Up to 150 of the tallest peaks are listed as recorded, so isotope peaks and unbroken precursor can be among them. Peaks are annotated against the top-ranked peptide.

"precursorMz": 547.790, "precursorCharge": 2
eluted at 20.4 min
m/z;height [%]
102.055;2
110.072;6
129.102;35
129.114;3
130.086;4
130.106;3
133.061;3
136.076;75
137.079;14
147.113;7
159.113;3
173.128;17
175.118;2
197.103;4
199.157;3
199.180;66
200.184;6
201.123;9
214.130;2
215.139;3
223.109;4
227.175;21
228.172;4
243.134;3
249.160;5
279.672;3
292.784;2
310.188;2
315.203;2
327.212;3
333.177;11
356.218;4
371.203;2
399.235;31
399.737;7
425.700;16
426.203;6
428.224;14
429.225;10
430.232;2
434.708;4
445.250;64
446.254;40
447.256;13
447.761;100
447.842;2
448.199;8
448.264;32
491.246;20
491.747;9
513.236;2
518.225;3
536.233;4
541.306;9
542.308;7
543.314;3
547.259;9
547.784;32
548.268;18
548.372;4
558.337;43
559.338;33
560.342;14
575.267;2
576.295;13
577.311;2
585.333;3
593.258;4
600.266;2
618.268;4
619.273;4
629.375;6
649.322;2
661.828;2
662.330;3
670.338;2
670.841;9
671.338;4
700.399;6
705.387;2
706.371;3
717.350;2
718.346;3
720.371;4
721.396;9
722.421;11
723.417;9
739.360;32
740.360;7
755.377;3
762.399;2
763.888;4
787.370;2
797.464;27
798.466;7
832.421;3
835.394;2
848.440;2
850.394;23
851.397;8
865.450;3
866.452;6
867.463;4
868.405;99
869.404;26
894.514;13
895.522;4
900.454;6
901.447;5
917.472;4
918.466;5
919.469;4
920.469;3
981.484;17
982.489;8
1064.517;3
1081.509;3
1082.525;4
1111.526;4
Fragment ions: immonium E at 102.055, y1-H2O at 129.102, y1-NH3 at 130.086, y1-H2O M+1 at 130.106, immonium Y at 136.076, immonium Y M+1 at 137.079, y1 at 147.113, a2 at 199.180, a2 M+1 at 200.184, internal-IE-CO at 215.139, b2 at 227.175, internal-IE at 243.134, y3 at 333.177, b3 at 356.218, y7-H2O++ at 425.700, y7-H2O++ M+1 at 426.203, y7++ at 434.708, y4 at 448.199, y8++ at 491.246, y8++ M+1 at 491.747, internal-EYKD at 536.233, y5 at 576.295, b5-H2O at 629.375, y6 at 739.360, y6 M+1 at 740.360, b6 at 762.399, y7-H2O at 850.394, y7-H2O M+1 at 851.397, y7 at 868.405, y7 M+1 at 869.404, y8 at 981.484, y8 M+1 at 982.489
Best match: LIEYKDGEK
Reliability: confident
Also possible: none close
Theoretical neutral mass: 1093.5655 Da | Intensity explained: 42% | Bond coverage: 7 of 8 | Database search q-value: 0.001 | From protein: Large ribosomal subunit protein uL2 (rplB, B2UMT7) | Residues: 93-101 | Species: Akkermansia muciniphila | Observed mass: 1093.565 Da | Termini: one end was not made by the enzyme | Order not shown by the fragments: G7-E8

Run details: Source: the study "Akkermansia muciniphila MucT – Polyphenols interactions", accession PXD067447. The origin of the sample is Akkermansia muciniphila ATCC BAA-835. For digestion, trypsin was used. Acquired on Orbitrap Exploris 480 with HCD.